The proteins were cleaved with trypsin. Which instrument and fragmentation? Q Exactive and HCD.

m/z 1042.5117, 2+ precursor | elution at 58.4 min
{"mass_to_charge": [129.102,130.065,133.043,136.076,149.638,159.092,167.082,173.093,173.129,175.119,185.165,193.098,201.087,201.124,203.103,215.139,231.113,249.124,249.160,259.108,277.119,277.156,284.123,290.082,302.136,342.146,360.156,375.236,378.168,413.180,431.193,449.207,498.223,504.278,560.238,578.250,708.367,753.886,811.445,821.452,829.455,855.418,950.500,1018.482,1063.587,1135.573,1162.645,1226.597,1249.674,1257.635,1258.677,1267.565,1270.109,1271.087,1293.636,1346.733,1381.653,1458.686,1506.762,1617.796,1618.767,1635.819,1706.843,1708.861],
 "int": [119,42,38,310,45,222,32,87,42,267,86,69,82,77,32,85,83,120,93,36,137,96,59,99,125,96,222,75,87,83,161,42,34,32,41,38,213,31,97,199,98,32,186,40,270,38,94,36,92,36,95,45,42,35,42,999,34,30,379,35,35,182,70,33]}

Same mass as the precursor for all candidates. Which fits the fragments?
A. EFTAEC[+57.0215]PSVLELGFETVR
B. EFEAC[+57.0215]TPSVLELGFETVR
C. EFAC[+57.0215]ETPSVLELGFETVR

A
b and y ions with a match: 18 for A, 11 for B and 11 for C.

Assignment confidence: 99%
Ion assignments: 1346.733 -> y12+; 1506.762 -> y13+; 1063.587 -> y9+; 175.119 -> y1+; 360.156 -> b3-H2O+; 708.367 -> y6+; 821.452 -> y7+; 950.500 -> y8+; 1635.819 -> y14+; 431.193 -> b4-H2O+; 277.119 -> b2+; 302.136 -> int. TAE; 249.124 -> a2+; 290.082 -> int. EC[+57.0215]; 1162.645 -> y10+; 1249.674 -> y11+; 378.168 -> b3+; 173.093 -> int. TA; 201.087 -> int. AE; 201.124 -> int. TV; 375.236 -> y3+; 1706.843 -> y15+; 284.123 -> int. TAE-H2O; 173.129 -> int. TV-CO; 449.207 -> b4+; 560.238 -> b5-H2O+; 133.043 -> immonium C(cam); 578.250 -> b5+; 259.108 -> b2-H2O+; 1618.767 -> y14-NH3+; 1617.796 -> y14-H2O+; 504.278 -> y4+; 753.886 -> y13++